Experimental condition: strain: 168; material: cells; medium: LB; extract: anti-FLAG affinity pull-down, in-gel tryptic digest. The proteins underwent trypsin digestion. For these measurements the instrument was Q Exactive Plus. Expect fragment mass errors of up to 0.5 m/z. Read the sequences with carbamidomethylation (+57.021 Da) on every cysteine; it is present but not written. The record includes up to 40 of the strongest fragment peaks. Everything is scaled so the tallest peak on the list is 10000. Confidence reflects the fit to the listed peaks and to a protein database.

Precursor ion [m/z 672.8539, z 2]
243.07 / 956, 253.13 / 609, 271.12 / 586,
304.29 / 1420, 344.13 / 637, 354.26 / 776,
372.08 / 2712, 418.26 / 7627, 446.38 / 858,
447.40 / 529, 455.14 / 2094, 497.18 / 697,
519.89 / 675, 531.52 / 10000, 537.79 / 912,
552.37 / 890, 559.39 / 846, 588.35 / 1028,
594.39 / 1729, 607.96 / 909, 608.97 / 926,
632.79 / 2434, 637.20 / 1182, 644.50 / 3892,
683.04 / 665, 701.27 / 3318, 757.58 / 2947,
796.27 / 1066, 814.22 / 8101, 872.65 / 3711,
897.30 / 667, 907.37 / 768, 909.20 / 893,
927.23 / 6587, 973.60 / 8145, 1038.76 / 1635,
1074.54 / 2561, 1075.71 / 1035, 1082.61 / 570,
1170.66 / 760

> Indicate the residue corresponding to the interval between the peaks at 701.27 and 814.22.
The gap equals 112.95 and corresponds to leucine or isoleucine (L/I), which has a residue mass of 113.08.

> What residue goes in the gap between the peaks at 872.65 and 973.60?
The spacing comes out at 100.95. That corresponds to threonine (T), residue mass 101.05.

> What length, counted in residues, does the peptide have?
11 residues long.

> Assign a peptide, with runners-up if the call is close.
(ac)-DLTTDLIINER, 90%

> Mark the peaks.
- y2, 304.29
- y3, 418.26
- y4, 531.52
- y5, 644.50
- y6, 757.58
- y7, 872.65
- y8, 973.60
- y9, 1074.54
- y9^2+, 537.79
- y10^2+, 594.39
- b2, 271.12
- b3, 372.08
- b5, 588.35
- b6, 701.27
- b7, 814.22
- b2-H2O, 253.13
- b3-H2O, 354.26
- b4-H2O, 455.14
- a2, 243.07
- a3, 344.13
- y9 isotope, 1075.71

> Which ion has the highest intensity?
That's y4 at m/z 531.52, in other words the last 4 residues (INER), charge 1+.